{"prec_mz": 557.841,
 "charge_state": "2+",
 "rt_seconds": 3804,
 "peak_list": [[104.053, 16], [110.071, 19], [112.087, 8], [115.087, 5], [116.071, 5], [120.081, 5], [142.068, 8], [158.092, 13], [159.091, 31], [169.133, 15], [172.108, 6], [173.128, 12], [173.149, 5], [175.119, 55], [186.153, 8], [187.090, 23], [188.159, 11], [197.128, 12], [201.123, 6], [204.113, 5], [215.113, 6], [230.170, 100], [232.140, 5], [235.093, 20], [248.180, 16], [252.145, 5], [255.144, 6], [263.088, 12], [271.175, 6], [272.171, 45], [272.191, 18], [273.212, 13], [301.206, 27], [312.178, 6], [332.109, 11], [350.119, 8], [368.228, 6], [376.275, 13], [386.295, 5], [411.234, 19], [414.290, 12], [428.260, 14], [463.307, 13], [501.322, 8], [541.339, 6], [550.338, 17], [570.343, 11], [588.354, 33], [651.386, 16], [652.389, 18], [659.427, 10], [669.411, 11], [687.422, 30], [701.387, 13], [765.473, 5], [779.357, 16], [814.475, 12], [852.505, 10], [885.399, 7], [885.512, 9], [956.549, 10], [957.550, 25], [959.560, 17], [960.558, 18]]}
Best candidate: (tmt)-AISSVPVGR, 0.99
Theoretical neutral mass: 1113.6709 Da | Explained intensity: 43% | Protein: Serine/threonine-protein kinase LATS1 (Lats1, Q8BYR2) | Organism: Mus musculus | Precursor neutral mass: 1113.667 Da | Order not fixed by the main ion series: P6-V7
Ions assigned:
112.09  Imm-R-NH3
158.09  y1-NH3
175.12  y1
215.11  y2-NH3
230.17  cleaved tag
232.14  y2
273.21  a1
301.21  b1
386.30  a2
411.23  y4-NH3
414.29  b2
428.26  y4
501.32  b3
570.34  b4-H2O
588.35  b4
659.43  a5
669.41  b5-H2O
687.42  b5
701.39  y7
814.48  y8

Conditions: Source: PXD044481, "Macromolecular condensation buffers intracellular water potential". Sample: Mus musculus. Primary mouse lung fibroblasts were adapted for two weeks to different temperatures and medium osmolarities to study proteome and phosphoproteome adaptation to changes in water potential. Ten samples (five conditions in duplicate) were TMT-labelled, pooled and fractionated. Recorded for this sample: material: primary lung fibroblasts; tmt channels: control, hypoosmotic, hyperosmotic, low temperature, high temperature (duplicates) mixed in one run. Protease used: trypsin. MS/MS on Q Exactive, fragmentation by HCD.